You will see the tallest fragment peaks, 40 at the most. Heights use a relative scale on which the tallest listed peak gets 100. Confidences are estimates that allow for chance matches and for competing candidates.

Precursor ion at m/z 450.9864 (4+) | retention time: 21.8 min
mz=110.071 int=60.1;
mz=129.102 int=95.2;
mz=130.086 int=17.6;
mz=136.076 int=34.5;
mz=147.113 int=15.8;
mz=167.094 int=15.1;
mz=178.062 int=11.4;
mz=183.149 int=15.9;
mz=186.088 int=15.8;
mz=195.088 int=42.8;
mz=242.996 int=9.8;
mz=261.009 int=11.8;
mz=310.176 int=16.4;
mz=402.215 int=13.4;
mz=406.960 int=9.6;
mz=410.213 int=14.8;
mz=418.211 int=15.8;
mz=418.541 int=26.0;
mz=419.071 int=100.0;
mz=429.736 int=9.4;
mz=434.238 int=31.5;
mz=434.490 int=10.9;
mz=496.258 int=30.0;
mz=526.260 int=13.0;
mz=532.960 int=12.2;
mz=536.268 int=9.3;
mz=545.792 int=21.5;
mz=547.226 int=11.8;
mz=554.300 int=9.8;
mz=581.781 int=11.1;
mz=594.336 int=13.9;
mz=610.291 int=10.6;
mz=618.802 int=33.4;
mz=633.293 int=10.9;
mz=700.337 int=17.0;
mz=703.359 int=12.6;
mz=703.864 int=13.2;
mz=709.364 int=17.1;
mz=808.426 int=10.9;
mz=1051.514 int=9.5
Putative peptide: GHVDSGKSTTTGHLIYK
Certainty: 90%
Runners-up: n/a
PTMs: none; Formula: C78H125N23O26; Precursor mass error: -0.1 ppm; Bond coverage: 4 of 16; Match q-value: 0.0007; Neutral mass: 1799.916 Da; Stretches of unproven order: G1-H2, V3-H13
Peak annotations: immonium H at 110.071, y1-H2O at 129.102, y1-NH3 at 130.086, immonium Y at 136.076, y1 at 147.113, a2 at 167.094, b2 at 195.088, y2 at 310.176, b13++ at 633.293

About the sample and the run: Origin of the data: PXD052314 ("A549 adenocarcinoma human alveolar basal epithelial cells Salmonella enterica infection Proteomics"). The study covers Escherichia coli and Homo sapiens. The sample: strain: A549; material: cells. The experiment did not involve protease digestion of the sample. The instrument was Orbitrap Exploris 480, and the fragmentation method was HCD.